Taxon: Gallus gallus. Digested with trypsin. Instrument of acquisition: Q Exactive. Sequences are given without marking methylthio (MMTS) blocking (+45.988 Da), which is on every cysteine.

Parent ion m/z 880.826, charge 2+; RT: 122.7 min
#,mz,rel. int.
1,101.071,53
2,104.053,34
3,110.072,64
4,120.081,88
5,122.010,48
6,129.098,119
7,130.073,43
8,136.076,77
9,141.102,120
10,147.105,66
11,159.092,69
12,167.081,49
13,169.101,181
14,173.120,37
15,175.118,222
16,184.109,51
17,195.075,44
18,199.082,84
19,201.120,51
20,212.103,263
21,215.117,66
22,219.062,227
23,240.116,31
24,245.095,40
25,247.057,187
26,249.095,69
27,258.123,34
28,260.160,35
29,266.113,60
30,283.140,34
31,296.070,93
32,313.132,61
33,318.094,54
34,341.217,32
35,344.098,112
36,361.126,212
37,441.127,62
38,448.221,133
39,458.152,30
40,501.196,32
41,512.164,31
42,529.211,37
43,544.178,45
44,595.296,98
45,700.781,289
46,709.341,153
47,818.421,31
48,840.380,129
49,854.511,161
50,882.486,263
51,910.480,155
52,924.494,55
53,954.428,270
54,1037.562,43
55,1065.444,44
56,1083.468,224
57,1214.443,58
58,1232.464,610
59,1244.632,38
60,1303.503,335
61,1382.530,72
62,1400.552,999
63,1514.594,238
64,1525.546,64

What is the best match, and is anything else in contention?
#1 CPNPACENMNFSWR, 99%

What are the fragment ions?
175.118 (y1); 595.296 (y4); 709.341 (y5); 840.380 (y6); 954.428 (y7); 1083.468 (y8); 1232.464 (y9); 1303.503 (y10); 1400.552 (y11); 700.781 (y11^2); 1514.594 (y12); 247.057 (b2); 458.152 (b4); 1065.444 (y8-H2O); 1214.443 (y9-H2O); 1382.530 (y11-H2O); 441.127 (b4-NH3); 512.164 (b5-NH3); 122.010 (a1); 219.062 (a2); 184.109 (int(PN-CO)); 212.103 (int(PN)); 283.140 (int(NPA)); 318.094 (int(PAC)); 104.053 (Imm-M); 120.081 (Imm-F); 159.092 (Imm-W)

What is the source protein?
RNA-binding protein FUS (Q6J4Y8), residues 394 to 407.